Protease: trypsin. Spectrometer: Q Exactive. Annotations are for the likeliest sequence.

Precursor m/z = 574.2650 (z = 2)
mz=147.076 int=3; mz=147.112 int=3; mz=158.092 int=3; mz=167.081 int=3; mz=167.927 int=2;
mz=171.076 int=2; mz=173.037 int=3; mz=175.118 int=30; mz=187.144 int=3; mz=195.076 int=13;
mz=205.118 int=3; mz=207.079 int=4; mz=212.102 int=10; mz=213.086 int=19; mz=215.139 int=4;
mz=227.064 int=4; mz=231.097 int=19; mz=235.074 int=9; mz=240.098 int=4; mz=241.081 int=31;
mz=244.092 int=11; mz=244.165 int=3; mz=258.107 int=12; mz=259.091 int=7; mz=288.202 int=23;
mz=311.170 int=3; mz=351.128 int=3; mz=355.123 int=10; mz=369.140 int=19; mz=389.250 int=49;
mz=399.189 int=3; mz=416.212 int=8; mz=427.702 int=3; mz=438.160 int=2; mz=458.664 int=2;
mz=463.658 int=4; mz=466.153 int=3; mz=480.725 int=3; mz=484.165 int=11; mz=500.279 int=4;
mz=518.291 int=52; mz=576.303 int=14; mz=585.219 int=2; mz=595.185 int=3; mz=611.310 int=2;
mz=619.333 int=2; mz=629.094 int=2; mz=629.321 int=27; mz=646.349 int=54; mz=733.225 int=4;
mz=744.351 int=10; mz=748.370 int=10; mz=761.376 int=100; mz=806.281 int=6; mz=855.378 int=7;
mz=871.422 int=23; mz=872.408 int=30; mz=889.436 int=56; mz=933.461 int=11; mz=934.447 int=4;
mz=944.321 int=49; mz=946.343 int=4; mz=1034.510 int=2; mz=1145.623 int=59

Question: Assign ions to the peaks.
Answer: y1 175.118 | y2 288.202 | y3 389.250 | y4 518.291 | y5 646.349 | y6 761.376 | y7 889.436 | b2 259.091 | y1-NH3 158.092 | y4-H2O 500.279 | y5-NH3 629.321 | y6-NH3 744.351 | y7-H2O 871.422 | y7-NH3 872.408 | b2-H2O 241.081 | b3-H2O 369.140 | b4-H2O 484.165 | a2 231.097 | TL-CO internal 187.144 | TL internal 215.139 | EQ-H2O internal 240.098 | QD internal 244.092 | EQ internal 258.107

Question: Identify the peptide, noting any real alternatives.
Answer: EEQDQETLR (secure)

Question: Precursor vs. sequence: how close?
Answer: Theoretical m/z 574.2649; mass error +0.1 ppm.